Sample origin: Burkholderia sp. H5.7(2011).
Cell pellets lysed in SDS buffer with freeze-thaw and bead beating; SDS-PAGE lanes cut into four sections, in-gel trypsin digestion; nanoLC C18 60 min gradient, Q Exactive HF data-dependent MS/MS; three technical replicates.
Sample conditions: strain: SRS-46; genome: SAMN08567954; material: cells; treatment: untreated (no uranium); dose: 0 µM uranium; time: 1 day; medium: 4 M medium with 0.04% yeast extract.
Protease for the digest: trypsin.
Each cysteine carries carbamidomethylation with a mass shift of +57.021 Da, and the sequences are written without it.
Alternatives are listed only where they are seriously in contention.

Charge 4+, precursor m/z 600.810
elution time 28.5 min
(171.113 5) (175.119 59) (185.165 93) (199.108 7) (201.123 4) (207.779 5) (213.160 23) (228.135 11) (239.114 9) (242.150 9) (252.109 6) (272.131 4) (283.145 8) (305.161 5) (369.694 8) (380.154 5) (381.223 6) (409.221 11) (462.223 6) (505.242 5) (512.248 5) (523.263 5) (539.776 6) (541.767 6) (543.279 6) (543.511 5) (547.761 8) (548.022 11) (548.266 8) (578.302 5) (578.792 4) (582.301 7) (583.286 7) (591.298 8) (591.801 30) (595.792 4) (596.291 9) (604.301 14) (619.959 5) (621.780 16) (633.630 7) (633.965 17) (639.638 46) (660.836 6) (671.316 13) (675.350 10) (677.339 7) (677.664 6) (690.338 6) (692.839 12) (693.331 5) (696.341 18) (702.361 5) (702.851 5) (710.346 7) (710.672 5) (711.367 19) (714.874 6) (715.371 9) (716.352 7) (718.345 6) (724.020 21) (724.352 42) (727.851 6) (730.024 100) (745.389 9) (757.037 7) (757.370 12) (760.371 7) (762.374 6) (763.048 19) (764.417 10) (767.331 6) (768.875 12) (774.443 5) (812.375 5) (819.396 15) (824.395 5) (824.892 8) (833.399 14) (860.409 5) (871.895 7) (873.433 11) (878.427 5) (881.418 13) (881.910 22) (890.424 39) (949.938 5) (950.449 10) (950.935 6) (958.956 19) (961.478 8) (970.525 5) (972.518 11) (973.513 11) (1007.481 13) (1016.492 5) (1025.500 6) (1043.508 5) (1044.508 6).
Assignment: LVTGIHNEDTIEQYRENGRR
How sure: high
PTMs: none; Formula: C100H162N34O35; Bond coverage: 12 of 19; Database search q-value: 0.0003; Neutral mass: 2399.211 Da
What each peak is:
730.024: y18+++
185.165: a2
175.119: y1
639.638: y15+++
890.424: y14++
213.160: b2
881.910: y14-NH3++
763.048: y19+++
958.956: y15++
711.367: y11++
696.341: y17+++
833.399: y13++
604.301: y9++
881.418: y14-H2O++
768.875: y12++
409.221: internal TGIH
950.449: y15-NH3++
824.892: y13-NH3++
961.478: b9-H2O
677.339: y16+++
760.371: y12-NH3++
539.776: y8++
252.109: internal HN
702.851: y11-NH3++
824.395: y13-H2O++
702.361: y11-H2O++
171.113: internal GI
201.123: internal VT
595.792: y9-NH3++